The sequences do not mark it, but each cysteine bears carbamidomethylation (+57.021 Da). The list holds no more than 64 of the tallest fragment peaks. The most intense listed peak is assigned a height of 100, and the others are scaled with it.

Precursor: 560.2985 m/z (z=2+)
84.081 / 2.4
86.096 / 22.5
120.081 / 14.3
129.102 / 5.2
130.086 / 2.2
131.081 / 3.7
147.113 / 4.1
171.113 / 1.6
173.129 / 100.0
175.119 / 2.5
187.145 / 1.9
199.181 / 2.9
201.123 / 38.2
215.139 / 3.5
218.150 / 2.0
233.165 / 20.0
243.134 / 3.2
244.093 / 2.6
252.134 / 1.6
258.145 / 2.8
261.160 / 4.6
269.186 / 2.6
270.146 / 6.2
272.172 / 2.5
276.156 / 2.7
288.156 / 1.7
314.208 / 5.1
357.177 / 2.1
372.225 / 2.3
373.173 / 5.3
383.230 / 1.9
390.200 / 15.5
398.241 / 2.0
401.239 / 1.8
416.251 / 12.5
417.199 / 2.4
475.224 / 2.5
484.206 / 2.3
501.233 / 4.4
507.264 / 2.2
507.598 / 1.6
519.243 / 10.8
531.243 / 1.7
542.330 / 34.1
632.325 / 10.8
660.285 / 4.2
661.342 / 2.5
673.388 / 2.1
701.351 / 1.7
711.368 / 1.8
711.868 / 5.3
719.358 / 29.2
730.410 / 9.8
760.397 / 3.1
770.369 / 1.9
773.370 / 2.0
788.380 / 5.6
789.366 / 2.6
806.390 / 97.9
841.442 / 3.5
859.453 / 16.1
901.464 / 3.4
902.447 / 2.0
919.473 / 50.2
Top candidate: SLISSLENEK 99%
Modifications: none
Chemical formula: C47H82N12O19
Monoisotopic mass: 1118.5819 Da
Precursor error: +0.5 ppm
Intensity explained: 72%
Bonds covered: 8 of 9
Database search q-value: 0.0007
From protein: MAR-binding filament-like protein 1-1 (KIW84_074473, A0A9D4ZZZ5)
Location: 716-725
Taxon: Pisum sativum
Neutral mass: 1118.582 Da
Order taken from the database: S1-L2
Fragment matches: 173.129 (a2) | 806.390 (y7) | 919.473 (y8) | 201.123 (b2) | 719.358 (y6) | 86.096 (Imm-L/I) | 390.200 (y3) | 632.325 (y5) | 519.243 (y4) | 270.146 (internal ISS-18) | 788.380 (y7-18) | 373.173 (y3-17) | 129.102 (y1-18) | 314.208 (b3) | 501.233 (y4-18) | 147.113 (y1) | 215.139 (internal LE-28) | 901.464 (y8-18) | 243.134 (internal LE) | 258.145 (y2-18) | 276.156 (y2) | 244.093 (internal EN) | 789.366 (y7-17) | 417.199 (internal SSLE) | 84.081 (Imm-K-17) | 130.086 (y1-17) | 357.177 (internal LEN) | 902.447 (y8-17) | 383.230 (b4-18) | 401.239 (b4) | 701.351 (y6-18) | 288.156 (internal ISS)

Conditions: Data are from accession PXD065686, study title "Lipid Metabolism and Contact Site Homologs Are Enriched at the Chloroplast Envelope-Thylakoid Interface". The sample comes from Lathyrus oleraceus. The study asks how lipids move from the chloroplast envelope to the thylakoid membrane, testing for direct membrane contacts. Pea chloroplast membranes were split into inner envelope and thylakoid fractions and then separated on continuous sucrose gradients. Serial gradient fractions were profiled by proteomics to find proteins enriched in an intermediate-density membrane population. Conditions of this sample: material: chloroplast membrane fraction; extract: sucrose gradient membrane fraction, in-gel tryptic digest. Proteolysis: trypsin. Acquisition instrument: Orbitrap Eclipse.